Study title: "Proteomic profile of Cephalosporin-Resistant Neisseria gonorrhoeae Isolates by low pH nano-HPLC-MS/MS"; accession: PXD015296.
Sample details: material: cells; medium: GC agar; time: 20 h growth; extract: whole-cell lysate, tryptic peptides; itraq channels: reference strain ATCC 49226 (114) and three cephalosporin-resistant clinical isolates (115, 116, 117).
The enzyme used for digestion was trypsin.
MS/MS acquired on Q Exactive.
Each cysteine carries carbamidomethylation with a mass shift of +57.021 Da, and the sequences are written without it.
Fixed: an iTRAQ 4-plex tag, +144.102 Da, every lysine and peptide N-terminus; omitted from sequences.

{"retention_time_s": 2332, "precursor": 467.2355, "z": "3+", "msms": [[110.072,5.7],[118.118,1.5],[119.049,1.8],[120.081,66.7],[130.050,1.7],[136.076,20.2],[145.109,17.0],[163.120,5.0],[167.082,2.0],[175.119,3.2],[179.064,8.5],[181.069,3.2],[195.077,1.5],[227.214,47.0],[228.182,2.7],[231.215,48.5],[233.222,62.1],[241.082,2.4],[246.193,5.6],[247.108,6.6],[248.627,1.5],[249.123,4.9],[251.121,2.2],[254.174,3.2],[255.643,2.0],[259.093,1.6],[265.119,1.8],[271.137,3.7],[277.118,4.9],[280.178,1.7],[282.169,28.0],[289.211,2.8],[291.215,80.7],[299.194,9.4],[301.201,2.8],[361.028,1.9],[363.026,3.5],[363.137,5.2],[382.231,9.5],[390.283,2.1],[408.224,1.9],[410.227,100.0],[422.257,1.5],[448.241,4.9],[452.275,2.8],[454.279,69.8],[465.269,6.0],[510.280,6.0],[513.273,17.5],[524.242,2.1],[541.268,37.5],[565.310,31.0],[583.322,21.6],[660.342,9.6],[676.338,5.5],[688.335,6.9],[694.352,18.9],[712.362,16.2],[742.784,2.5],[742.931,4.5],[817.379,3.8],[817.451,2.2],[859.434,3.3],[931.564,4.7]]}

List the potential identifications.
#1 HQMFEEYK [99%]

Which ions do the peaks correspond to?
110.072 [Imm-H], 120.081 [Imm-F], 136.076 [Imm-Y], 145.109 [whole tag], 241.082 [int. EE-H2O], 249.123 [int. FE-CO], 254.174 [a_1], 259.093 [int. EE], 271.137 [b_3++], 277.118 [int. FE], 282.169 [b_1], 291.215 [y_1], 382.231 [a_2], 410.227 [b_2], 454.279 [y_2], 513.273 [a_3], 524.242 [b_3-NH3], 541.268 [b_3], 565.310 [y_3-H2O], 583.322 [y_3], 660.342 [a_4], 688.335 [b_4], 694.352 [y_4-H2O], 712.362 [y_4], 817.379 [b_5], 859.434 [y_5]

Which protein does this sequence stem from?
DNA polymerase I (polA, A0AB74E8S3), residues 70 to 77 (not unique: other genes encoding it, 1).

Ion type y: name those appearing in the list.
y1, y2, y3, y4 and y5.